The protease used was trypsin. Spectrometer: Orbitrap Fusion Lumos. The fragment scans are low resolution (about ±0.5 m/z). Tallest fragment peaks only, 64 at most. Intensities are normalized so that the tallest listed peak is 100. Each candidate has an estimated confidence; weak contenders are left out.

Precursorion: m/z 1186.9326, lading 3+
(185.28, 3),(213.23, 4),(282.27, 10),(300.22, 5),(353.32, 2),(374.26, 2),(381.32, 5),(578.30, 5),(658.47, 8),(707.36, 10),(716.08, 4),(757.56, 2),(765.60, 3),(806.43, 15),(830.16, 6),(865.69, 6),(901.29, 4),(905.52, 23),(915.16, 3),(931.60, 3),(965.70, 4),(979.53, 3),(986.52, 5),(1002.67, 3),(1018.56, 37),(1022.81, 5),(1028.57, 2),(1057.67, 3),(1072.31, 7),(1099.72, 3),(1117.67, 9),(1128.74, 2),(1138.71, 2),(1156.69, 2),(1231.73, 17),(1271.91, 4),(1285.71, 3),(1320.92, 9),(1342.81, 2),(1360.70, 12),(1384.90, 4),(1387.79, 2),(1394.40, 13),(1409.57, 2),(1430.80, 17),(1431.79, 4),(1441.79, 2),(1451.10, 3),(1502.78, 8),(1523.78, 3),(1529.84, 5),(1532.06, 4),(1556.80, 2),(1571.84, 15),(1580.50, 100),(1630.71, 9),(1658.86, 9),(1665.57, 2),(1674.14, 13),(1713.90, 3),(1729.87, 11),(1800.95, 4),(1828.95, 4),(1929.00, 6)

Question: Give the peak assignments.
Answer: 185.28 -> a2 | 213.23 -> b2 | 282.27 -> b3-H2O | 300.22 -> b3 | 381.32 -> b4-H2O | 578.30 -> y4 | 707.36 -> y5 | 806.43 -> y6 | 905.52 -> y7 | 1018.56 -> y8 | 1099.72 -> y9-H2O | 1117.67 -> y9 | 1231.73 -> y10 | 1320.92 -> y23^2 | 1342.81 -> y11-H2O | 1360.70 -> y11 | 1384.90 -> b12 | 1394.40 -> y24^2 | 1441.79 -> y25-H2O^2 | 1502.78 -> y13 | 1580.50 -> y27^2 | 1630.71 -> y28^2 | 1674.14 -> y29^2

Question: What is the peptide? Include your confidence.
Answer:
1) VLSVPYIFPRPDLSEDVEAAENVIVVEC[+57.0215]NER (99%)

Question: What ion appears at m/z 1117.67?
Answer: The peak at m/z 1117.67 belongs to y9, i.e. the last 9 residues (VIVVECNER), charge 1+.

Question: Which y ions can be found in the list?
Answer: y4, y5, y6, y7, y8, y9, y10, y11, y13, y23, y24, y27, y28 and y29.

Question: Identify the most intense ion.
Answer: m/z 1580.50 = y27^2; the last 27 residues (PYIFPRPDLSEDVEAAENVIVVECNER), charge 2+.

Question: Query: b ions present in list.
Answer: b2, b3 and b12.